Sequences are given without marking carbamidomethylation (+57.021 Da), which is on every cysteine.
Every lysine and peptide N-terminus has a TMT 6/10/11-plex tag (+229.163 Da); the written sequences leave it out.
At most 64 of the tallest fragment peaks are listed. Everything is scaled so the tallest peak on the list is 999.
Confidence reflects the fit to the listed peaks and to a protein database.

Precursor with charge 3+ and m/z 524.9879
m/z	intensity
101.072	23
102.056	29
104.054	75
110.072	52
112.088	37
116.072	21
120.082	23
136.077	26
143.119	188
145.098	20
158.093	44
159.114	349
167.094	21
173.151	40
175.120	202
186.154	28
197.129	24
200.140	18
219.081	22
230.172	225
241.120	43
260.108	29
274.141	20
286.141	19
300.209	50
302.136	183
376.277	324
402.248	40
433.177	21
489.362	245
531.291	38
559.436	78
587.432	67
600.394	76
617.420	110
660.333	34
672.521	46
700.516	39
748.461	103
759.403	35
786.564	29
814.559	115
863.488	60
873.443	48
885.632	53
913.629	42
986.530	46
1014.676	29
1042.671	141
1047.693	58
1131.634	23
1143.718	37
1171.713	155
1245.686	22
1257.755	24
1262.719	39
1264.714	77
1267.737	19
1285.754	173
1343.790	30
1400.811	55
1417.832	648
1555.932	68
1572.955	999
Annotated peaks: imm(E) = 102.056; imm(R-NH3) = 112.088; y1-NH3 = 158.093; y1 = 175.120; cleaved tag = 230.172; y3 = 402.248; y4 = 531.291; a1 = 559.436; b1 = 587.432; y5 = 660.333; a2 = 672.521; b2 = 700.516; y6 = 759.403; a3 = 786.564; b3 = 814.559; y7 = 873.443; a4 = 885.632; b4 = 913.629; y8 = 986.530; a5 = 1014.676; b5 = 1042.671; a6 = 1143.718; b6 = 1171.713; a7 = 1257.755; b7-H2O = 1267.737; b7 = 1285.754; parent = 1572.955
Possible peptides: {"KLNVEENIR": "secure, 99%"}
Modifications: only the fixed ones | Chemical formula: C63[13C]8H123N17[15N]2O20 | Mass error: +1.1 ppm | Bonds covered: 8 of 8 | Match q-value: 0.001 | Observed mass: 1571.942 Da | Order not fixed by the main ion series: none

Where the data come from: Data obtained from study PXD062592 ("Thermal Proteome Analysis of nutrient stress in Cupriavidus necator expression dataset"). Origin (species): Cupriavidus necator H16. The digestion used trypsin. The experiment used Q Exactive as its mass spectrometer. The software merged each recognised isotope cluster into one peak at charge 1.